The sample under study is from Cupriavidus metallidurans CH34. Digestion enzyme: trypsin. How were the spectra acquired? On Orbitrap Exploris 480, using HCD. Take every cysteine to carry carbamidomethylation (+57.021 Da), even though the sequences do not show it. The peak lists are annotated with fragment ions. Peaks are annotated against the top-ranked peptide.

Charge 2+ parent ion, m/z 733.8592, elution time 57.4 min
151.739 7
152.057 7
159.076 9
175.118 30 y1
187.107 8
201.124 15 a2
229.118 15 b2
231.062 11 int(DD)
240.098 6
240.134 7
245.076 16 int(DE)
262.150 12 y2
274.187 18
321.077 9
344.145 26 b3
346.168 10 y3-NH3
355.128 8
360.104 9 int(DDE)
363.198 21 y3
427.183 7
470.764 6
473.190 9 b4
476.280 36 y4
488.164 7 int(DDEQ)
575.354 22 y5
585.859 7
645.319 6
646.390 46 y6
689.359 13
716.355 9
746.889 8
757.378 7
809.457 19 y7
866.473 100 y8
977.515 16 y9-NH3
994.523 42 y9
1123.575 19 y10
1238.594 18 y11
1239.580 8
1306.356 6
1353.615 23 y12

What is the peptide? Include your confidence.
1. IDDEQGYAVITSR - 99%

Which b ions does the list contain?
b2, b3 and b4.

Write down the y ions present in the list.
y1, y2, y3, y4, y5, y6, y7, y8, y9, y10, y11 and y12.

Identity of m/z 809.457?
The peak at m/z 809.457 belongs to y7, i.e. the last 7 residues (YAVITSR), charge 1+.